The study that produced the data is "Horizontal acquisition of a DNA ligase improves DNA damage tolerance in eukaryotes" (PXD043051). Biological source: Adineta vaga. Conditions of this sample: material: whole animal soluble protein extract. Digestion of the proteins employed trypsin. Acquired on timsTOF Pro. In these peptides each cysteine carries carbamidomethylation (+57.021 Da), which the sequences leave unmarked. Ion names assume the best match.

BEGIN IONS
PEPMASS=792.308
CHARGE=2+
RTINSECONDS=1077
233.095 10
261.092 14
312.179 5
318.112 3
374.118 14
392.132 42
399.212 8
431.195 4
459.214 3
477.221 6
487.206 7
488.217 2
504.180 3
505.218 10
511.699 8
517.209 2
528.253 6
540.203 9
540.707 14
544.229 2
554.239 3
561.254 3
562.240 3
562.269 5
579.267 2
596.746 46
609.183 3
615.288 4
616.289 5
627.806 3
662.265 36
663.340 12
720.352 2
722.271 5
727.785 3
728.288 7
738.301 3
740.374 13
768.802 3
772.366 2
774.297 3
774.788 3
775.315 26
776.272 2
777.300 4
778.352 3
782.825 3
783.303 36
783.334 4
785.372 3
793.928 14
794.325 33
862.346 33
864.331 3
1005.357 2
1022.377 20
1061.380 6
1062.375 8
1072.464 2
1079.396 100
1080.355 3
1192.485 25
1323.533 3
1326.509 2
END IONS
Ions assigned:
ion	m/z
y2 +HR	312.179
y3 +S	399.212
y4 +E	528.253
y5 +S	615.288
y6 +C	775.315
y7 +S	862.346
y8 +C	1022.377
y8²⁺	511.699
y9 +G	1079.396
y9²⁺	540.203
y10 +I	1192.485
y10²⁺	596.746
y11 +M	1323.533
y11²⁺	662.265
y12²⁺ +M	727.785
b2 +EM	261.092
b3 +M	392.132
b4 +I	505.218
b5 +G	562.240
b6 +C	722.271
y8-NH3	1005.357
y9-H2O	1061.380
y9-NH3	1062.375
b3-H2O	374.118
b4-H2O	487.206
b5-H2O	544.229
a2	233.095
a4	477.221
parent-H2O²⁺	783.303
Sequence: EMMIGCSCSESHR
Confidence: secure
Modifications: only the fixed ones; Molecular formula: C59H98N20O23S4; Backbone bonds with an ion: 11 of 12; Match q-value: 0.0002; Residues the ladder does not order: H12-R13